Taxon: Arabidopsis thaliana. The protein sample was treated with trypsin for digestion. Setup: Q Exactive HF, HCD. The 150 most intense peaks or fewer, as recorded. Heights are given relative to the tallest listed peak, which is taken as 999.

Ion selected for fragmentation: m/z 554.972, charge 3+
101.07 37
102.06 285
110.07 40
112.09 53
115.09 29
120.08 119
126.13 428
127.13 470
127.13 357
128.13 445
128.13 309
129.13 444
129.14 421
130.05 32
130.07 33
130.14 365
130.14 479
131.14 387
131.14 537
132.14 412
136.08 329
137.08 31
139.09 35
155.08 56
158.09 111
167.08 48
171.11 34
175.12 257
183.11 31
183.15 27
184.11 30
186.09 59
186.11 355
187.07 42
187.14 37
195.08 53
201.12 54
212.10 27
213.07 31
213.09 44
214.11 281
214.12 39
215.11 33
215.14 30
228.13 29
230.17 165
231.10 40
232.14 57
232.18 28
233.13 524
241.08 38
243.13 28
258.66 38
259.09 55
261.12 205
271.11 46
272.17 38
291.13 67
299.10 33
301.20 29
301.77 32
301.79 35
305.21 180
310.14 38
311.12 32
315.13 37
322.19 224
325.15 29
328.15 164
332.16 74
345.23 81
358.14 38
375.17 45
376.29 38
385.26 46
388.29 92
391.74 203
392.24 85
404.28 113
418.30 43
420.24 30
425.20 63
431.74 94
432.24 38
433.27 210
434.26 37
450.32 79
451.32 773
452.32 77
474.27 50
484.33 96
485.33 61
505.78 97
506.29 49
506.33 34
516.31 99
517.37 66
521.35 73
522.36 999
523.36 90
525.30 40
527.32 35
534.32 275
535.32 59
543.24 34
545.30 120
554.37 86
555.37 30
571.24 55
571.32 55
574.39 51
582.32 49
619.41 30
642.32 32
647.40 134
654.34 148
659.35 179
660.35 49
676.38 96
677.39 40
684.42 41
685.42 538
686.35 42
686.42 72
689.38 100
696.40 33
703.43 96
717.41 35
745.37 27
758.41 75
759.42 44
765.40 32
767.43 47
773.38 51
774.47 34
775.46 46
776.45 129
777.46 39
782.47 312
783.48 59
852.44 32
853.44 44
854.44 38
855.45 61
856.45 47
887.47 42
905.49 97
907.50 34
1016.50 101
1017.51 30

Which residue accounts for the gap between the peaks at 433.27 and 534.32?
The residue matching the gap of 101.05 is threonine (T), residue mass 101.05.

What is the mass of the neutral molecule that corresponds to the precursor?
Take the m/z, subtract 1.00728, multiply what remains by 3, and you get 1661.894 Da.

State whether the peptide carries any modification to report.
Yes; a TMTpro tag on the N-terminus.

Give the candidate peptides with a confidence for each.
(tmtpro)-QTIEEVNAELGR (0.99)

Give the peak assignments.
101.07 immonium Q, 102.06 immonium E, 112.09 immonium R-NH3, 126.13 reporter, 127.13 reporter, 127.13 reporter, 128.13 reporter, 128.13 reporter, 129.13 reporter, 129.14 reporter, 130.14 reporter, 130.14 reporter, 131.14 reporter, 131.14 reporter, 132.14 reporter, 158.09 y1-NH3, 175.12 y1, 232.14 y2, 305.21 cleaved tag, 345.23 y3, 433.27 b1, 474.27 y4, 506.33 a2, 516.31 b2-H2O, 534.32 b2, 535.32 b2 isotope, 545.30 y5, 619.41 a3, 642.32 y6-NH3, 647.40 b3, 659.35 y6, 660.35 y6 isotope, 758.41 y7, 759.42 y7 isotope, 776.45 b4, 905.49 b5, 1016.50 y9, 1017.51 y9 isotope

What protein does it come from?
Nucleoporin (At4g31570, F4JSP7), residues 1884 to 1895; it is shared, with other genes numbering 5.